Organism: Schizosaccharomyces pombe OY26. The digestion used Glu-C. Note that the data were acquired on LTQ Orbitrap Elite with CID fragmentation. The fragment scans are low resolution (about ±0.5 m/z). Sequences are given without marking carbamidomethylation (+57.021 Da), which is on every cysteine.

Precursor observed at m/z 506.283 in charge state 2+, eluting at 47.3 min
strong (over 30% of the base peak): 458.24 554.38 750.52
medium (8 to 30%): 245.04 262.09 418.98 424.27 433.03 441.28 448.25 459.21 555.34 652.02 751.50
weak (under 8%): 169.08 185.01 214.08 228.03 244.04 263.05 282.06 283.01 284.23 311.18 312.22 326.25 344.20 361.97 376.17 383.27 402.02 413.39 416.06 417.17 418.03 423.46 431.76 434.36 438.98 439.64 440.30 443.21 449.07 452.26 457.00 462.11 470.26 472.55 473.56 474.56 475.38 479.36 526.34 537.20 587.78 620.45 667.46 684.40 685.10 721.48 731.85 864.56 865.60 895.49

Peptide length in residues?
9 residues long.

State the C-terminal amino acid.
The residue is glutamate (E).

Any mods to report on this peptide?
No.

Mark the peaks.
262.09 y2 +NE, 458.24 y4 +PV, 554.38 b5, 750.52 b7 +PV, 864.56 b8 +N, 433.03 b8²⁺, 245.04 y2-NH3, 344.20 y3-NH3, 440.30 y4-H2O, 441.28 y4-NH3, 526.34 a5, 459.21 y4+i, 555.34 b5+i, 751.50 b7+i, 865.60 b8+i

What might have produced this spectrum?
LARNVPVNE, 99%

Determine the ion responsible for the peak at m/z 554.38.
You are looking at b5 at m/z 554.38, which corresponds to the first 5 residues (LARNV), charge 1+.

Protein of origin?
Pre-mRNA-processing factor 17 (prp17, O43071), residues 53 to 61.